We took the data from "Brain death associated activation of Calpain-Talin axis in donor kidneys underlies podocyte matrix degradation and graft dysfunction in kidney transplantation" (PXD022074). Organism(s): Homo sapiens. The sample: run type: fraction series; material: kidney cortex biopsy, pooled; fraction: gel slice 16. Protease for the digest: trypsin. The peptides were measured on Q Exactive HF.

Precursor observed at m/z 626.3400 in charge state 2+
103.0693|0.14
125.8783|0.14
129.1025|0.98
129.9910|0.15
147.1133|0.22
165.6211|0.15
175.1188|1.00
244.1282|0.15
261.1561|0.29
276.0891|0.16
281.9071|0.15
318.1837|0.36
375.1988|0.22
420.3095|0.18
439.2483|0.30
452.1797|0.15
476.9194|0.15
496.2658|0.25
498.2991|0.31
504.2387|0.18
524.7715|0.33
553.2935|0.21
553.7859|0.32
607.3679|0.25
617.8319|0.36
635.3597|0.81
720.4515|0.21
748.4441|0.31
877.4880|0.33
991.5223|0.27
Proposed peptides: {"VREIHLENNK": "probable, 90%"}
Modifications: none | Elemental formula: C53H90N18O17 | Matched intensity: 66% | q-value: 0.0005 | Protein's organism: Homo sapiens | Order not shown by the fragments: V1-I4
Identified fragments:
129.1025 y1-H2O
147.1133 y1
244.1282 y2-NH3
261.1561 y2
318.1837 b5 2+
375.1988 y3
439.2483 b7 2+
496.2658 b8 2+
498.2991 b4
504.2387 y4
553.2935 b9 2+
607.3679 a5
617.8319 precursor-NH3 2+
635.3597 b5
720.4515 a6
748.4441 b6
877.4880 b7
991.5223 b8